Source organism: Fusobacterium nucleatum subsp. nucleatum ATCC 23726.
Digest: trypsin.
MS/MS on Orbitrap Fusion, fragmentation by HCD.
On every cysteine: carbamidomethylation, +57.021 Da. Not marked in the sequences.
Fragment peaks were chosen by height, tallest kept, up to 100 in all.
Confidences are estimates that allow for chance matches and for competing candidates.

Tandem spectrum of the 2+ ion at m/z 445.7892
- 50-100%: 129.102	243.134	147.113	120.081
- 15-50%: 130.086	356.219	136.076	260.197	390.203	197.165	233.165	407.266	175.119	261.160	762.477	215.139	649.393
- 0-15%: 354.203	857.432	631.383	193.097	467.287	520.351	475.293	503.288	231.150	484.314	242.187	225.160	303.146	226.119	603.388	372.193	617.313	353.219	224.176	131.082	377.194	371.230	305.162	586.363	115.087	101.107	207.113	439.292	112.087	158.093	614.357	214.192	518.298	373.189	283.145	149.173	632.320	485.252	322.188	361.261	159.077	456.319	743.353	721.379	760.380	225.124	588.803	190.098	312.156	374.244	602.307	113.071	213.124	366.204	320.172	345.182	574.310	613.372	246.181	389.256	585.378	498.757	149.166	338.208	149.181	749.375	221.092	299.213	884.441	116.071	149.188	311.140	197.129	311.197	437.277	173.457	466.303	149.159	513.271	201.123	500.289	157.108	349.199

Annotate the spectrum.
101.107	a1
120.081	Imm-F
129.102	y1-H2O
130.086	y1-NH3
147.113	y1
214.192	a2
224.176	b2-H2O
225.160	b2-NH3
242.187	b2
260.197	y2
338.208	internal LEL-H2O
353.219	b3-H2O
354.203	b3-NH3
356.219	internal LEL
371.230	b3
372.193	internal ELF-H2O
374.244	internal LFI
389.256	y3-H2O
390.203	internal ELF
407.266	y3
437.277	p-NH3^2
456.319	a4
466.303	b4-H2O
467.287	b4-NH3
484.314	b4
503.288	internal LELF
520.351	y4
603.388	a5
613.372	b5-H2O
614.357	b5-NH3
631.383	b5
649.393	y5
762.477	y6

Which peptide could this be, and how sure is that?
#1 KLELFIK [0.99]